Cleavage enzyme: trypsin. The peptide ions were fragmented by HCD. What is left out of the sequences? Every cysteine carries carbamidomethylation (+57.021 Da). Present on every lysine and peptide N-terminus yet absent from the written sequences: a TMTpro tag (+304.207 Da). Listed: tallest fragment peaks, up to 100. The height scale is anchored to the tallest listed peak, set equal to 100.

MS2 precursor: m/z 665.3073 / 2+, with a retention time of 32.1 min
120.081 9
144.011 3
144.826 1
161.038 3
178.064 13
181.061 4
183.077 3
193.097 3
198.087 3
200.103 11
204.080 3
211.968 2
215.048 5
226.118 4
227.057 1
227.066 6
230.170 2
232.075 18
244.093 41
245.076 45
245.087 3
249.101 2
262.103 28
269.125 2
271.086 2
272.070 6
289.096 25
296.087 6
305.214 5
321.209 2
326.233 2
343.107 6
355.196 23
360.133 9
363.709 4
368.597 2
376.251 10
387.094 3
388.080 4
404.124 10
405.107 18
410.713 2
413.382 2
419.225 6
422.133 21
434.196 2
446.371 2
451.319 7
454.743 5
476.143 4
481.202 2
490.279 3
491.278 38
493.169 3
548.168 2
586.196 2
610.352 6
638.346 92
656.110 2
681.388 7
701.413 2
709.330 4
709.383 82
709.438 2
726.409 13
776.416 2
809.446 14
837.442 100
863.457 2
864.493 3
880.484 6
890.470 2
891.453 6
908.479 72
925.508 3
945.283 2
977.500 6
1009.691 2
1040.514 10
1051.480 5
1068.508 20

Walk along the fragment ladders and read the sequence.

Charge 2+ and m/z 665.3073 put the neutral mass of the precursor at 1328.600 Da.

y ions read from the C-terminal end; the starting point is water plus a proton (19.018):
y2 262.103: +243.085 = a gap, perhaps D + Q, or E + N, or G + W
y3 422.133: +160.030 = C(+57.02)
y4 493.169: +71.036 = A
Last y ion to whole peptide (MH+): 836.44 = a gap, left open

From a start of one proton (1.007), the b ions read from the N-terminal end:
b1 376.251: +375.244 = A with the terminal +304.21
b2 491.278: +115.027 = D
b3 638.346: +147.068 = F
b4 709.383: +71.037 = A
b5 837.442: +128.059 = Q
b6 908.479: +71.037 = A
b7 1068.508: +160.029 = C(+57.02)
Gap from the last b ion to MH+ - H2O: 243.09 = a gap, perhaps D + Q, or E + N, or G + W

Result: ADFAQAC<243.085>, incomplete where a mass is shown.

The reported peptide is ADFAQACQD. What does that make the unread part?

Gap 243.085 -> QD (243.086)
The whole peptide comes to 1328.599 Da, against 1328.600 measured.

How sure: high
What each peak is:
F immonium: 120.08
internal AQ: 200.10
internal AC-CO: 204.08
internal AC: 232.08
y2-H2O: 244.09
y2-NH3: 245.08
y2: 262.10
internal CQ: 289.10
cleaved tag: 305.21
internal QAC: 360.13
b1: 376.25
y3-H2O: 404.12
y3-NH3: 405.11
y3: 422.13
y4-NH3: 476.14
b2: 491.28
y4: 493.17
a3: 610.35
b3: 638.35
a4: 681.39
b4: 709.38
a5: 809.45
b5: 837.44
a6: 880.48
b6-H2O: 890.47
b6-NH3: 891.45
b6: 908.48
a7: 1040.51
b7-NH3: 1051.48
b7: 1068.51